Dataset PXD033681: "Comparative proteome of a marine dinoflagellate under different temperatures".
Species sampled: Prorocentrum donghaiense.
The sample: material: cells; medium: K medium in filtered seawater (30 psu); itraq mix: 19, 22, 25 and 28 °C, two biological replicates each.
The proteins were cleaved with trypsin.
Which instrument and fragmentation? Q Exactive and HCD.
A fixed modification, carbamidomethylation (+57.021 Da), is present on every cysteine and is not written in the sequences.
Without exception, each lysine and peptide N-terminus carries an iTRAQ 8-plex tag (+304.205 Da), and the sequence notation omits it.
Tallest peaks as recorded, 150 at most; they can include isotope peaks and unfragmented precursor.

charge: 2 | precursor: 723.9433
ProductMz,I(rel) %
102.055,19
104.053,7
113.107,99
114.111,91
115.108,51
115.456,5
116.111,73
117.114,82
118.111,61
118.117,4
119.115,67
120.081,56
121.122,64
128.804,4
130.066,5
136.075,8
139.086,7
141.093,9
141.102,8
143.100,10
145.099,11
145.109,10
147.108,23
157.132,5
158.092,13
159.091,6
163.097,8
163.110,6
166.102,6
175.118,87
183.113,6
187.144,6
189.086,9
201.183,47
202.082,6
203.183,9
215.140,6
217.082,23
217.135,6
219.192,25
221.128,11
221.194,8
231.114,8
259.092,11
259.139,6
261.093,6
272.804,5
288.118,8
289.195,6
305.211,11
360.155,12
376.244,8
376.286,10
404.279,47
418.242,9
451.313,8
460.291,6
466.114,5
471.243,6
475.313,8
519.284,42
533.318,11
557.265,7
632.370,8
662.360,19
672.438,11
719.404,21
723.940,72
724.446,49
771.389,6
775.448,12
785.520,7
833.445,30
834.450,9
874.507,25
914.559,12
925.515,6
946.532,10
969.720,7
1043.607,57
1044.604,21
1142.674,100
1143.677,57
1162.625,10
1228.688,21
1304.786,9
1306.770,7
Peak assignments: y1 175.118 | y4 460.291 | y6 672.438 | y7 785.520 | y8 914.559 | y9 1043.607 | b1 404.279 | b2 533.318 | b3 662.360 | b4 775.448 | b5 874.507 | y1-NH3 158.092 | a1 376.286 | p++ 723.940 | internal-EELV 471.243 | immonium E 102.055 | cleaved tag 305.211 | reporter ion 113.107 | reporter ion 114.111 | reporter ion 115.108 | reporter ion 116.111 | reporter ion 117.114 | reporter ion 118.111 | reporter ion 118.117 | reporter ion 119.115 | reporter ion 121.122 | p++ M+1 724.446 | y9 M+1 1044.604
Leading candidate: VEELVIATLR, probability 0.99
Molecular formula: C58[13C]7H115N16[15N]O19
Monoisotopic mass: 1445.8760 Da
Mass error: -2.8 ppm
Bond coverage: 7 of 9
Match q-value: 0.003
From protein: Peptidase M16C associated domain-containing protein (PCOR1329_LOCUS52407, A0ABN9UWN9)
Residues: 326-335
Residues whose order the peaks leave open: A7-L9